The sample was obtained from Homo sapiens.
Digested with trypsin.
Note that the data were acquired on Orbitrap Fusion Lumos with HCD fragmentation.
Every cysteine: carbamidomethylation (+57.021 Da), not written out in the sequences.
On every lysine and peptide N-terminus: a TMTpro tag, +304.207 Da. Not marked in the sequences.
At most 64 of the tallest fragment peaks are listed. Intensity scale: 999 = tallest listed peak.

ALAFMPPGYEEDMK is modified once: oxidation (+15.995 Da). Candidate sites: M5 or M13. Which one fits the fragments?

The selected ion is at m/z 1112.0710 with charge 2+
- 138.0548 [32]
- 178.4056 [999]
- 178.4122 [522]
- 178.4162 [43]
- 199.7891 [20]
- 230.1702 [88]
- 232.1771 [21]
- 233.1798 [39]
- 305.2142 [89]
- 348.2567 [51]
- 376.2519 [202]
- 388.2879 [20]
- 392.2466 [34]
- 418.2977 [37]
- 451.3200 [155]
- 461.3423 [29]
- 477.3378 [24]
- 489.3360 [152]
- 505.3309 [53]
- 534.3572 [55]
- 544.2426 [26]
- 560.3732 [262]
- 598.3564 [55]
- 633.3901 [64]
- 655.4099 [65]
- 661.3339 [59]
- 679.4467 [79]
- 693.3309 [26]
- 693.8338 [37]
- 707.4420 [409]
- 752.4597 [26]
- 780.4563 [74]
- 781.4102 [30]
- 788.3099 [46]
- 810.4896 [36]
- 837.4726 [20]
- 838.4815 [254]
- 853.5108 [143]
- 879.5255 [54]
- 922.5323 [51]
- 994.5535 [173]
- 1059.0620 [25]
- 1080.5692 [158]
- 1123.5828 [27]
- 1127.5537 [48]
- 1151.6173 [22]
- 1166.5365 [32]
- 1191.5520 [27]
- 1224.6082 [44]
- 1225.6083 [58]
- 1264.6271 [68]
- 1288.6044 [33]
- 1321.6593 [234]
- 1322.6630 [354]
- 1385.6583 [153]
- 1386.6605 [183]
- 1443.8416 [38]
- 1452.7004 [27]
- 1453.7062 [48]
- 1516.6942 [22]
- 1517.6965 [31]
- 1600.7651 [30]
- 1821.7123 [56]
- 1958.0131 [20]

M13 is the site: ALAFMPPGYEEDM[+15.9949]K. Compatible with y2 at 598.3564, b5 at 838.4815 and y9 at 1385.6583: M13. Not compatible: M5.

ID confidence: confident
Peak labels: b4 at 707.4420, y9-CH4SO M+1 at 1322.6630, b3 at 560.3732, b5 at 838.4815, y9-CH4SO at 1321.6593, b1 at 376.2519, y9 M+1 at 1386.6605, y1 at 451.3200, y9 at 1385.6583, b2 at 489.3360, cleaved tag at 305.2142, a4 at 679.4467, y9-CH4SO 2+ at 661.3339, y8-CH4SO M+1 at 1225.6083, y2 at 598.3564, y2-CH4SO at 534.3572, a1 at 348.2567, y7-CH4SO at 1127.5537, y8-CH4SO at 1224.6082, y9 2+ M+1 at 693.8338, a5 at 810.4896, y8 at 1288.6044, y10 M+1 at 1517.6965, a2 at 461.3423, y10-CH4SO at 1452.7004, y7 at 1191.5520, y9 2+ at 693.3309, int. PPGYE at 544.2426, y10 at 1516.6942